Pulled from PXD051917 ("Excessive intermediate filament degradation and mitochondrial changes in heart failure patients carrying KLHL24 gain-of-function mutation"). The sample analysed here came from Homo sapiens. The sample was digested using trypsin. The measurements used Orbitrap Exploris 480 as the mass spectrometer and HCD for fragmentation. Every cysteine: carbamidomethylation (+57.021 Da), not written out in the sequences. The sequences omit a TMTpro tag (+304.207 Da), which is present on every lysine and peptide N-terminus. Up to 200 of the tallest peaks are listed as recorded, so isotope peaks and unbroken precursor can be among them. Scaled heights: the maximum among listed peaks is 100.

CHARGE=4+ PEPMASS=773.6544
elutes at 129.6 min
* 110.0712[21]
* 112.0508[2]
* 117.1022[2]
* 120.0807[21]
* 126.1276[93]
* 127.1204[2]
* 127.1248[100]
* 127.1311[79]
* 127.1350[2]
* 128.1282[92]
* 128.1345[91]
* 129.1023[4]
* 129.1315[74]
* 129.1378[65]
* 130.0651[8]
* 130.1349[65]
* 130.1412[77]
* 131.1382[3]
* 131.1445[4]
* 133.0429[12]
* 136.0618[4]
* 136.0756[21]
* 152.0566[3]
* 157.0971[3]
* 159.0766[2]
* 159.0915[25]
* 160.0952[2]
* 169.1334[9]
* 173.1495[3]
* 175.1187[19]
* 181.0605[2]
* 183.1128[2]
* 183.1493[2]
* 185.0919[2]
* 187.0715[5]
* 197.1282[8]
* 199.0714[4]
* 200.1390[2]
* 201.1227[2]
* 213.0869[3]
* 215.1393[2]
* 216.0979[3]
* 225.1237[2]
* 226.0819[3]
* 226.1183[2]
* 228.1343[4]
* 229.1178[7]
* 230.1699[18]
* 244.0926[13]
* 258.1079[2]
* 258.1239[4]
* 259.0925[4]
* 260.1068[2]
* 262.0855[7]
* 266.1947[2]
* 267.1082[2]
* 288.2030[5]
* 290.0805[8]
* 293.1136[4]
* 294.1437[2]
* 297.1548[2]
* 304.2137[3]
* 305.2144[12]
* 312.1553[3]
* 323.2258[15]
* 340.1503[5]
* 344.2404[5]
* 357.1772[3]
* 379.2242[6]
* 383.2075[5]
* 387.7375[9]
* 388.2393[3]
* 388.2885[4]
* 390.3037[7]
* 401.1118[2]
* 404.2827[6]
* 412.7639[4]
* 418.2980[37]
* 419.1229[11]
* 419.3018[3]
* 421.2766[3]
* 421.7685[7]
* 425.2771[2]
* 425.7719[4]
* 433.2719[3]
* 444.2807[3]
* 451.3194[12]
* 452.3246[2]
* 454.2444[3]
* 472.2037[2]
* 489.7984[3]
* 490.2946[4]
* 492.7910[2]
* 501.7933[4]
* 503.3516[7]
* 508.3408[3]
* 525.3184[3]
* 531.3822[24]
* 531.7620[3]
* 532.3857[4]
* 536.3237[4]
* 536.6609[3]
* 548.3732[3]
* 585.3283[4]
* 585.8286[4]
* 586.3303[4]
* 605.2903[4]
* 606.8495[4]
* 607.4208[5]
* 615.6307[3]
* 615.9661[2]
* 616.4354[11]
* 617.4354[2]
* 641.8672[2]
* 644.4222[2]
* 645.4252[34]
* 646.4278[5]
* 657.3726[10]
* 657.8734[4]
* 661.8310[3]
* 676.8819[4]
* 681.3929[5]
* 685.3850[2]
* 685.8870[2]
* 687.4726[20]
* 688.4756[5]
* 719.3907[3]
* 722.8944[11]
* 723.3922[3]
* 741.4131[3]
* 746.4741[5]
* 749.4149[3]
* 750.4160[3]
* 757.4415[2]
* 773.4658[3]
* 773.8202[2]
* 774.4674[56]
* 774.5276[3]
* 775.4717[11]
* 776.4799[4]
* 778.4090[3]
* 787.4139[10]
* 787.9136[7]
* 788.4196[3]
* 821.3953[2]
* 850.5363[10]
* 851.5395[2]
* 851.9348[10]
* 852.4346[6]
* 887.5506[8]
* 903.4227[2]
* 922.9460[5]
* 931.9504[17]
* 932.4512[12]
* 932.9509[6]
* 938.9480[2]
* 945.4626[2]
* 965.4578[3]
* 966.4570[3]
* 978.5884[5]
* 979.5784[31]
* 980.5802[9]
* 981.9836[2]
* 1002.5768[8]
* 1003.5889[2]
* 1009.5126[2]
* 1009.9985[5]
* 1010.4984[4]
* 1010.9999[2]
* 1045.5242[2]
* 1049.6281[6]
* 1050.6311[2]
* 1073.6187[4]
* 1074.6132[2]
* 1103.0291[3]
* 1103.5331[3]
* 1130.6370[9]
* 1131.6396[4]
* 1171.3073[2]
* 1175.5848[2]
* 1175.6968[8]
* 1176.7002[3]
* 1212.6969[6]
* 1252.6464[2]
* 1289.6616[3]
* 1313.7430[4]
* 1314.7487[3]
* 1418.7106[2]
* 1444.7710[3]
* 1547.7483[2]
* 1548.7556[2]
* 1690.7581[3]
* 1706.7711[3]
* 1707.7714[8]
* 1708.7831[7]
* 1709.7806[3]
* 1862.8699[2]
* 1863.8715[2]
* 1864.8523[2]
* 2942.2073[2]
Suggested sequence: ILNEIDAGVCEEMTYAEIEKR
Reliability: 0.99
Formula: C121[13C]14H221N29[15N]4O44S2
Theoretical neutral mass: 3090.5863 Da
Bonds covered: 18 of 20
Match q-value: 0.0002
Protein match: 6-phosphofructo-2-kinase/fructose-2,6-bisphosphatase 2 (PFKFB2, O60825)
Organism: Homo sapiens
Order taken from the database: E4-I5, I18-E19
Ions assigned: 126.1276 (reporter) | 127.1204 (reporter) | 127.1248 (reporter) | 127.1311 (reporter) | 127.1350 (reporter) | 128.1282 (reporter) | 128.1345 (reporter) | 129.1315 (reporter) | 129.1378 (reporter) | 130.1349 (reporter) | 130.1412 (reporter) | 131.1382 (reporter) | 131.1445 (reporter) | 133.0429 (C(cam) immonium) | 136.0756 (Y immonium) | 175.1187 (y1) | 228.1343 (int(AGV)) | 244.0926 (int(DAG)) | 304.2137 (y2++) | 305.2144 (whole tag) | 357.1772 (int(LNE)) | 390.3037 (a1) | 401.1118 (int(CEE-H2O)) | 418.2980 (b1) | 419.1229 (int(CEE)) | 419.3018 (b1 M+1) | 425.2771 (y4++) | 472.2037 (int(NEID)) | 489.7984 (y5++) | 525.3184 (y6++) | 531.3822 (b2) | 532.3857 (b2 M+1) | 606.8495 (y7++) | 607.4208 (y2) | 645.4252 (b3) | 646.4278 (b3 M+1) | 657.3726 (y8++) | 657.8734 (y8++ M+1) | 722.8944 (y9++) | 723.3922 (y9++ M+1) | 757.4415 (b4-NH3) | 778.4090 (y10-H2O++) | 787.4139 (y10++) | 787.9136 (y10++ M+1) | 788.4196 (y10++ M+2) | 851.9348 (y11++) | 852.4346 (y11++ M+1) | 887.5506 (b5) | 922.9460 (y12-H2O++) | 931.9504 (y12++) | 932.4512 (y12++ M+1) | 932.9509 (y12++ M+2) | 978.5884 (y5) | 1002.5768 (b6) | 1003.5889 (b6 M+1) | 1009.9985 (y14++) | 1010.4984 (y14++ M+1) | 1010.9999 (y14++ M+2) | 1049.6281 (y6) | 1050.6311 (y6 M+1) | 1073.6187 (b7) | 1074.6132 (b7 M+1) | 1103.0291 (y16++) | 1103.5331 (y16++ M+1) | 1130.6370 (b8) | 1131.6396 (b8 M+1) | 1212.6969 (y7) | 1313.7430 (y8) | 1314.7487 (y8 M+1) | 1444.7710 (y9)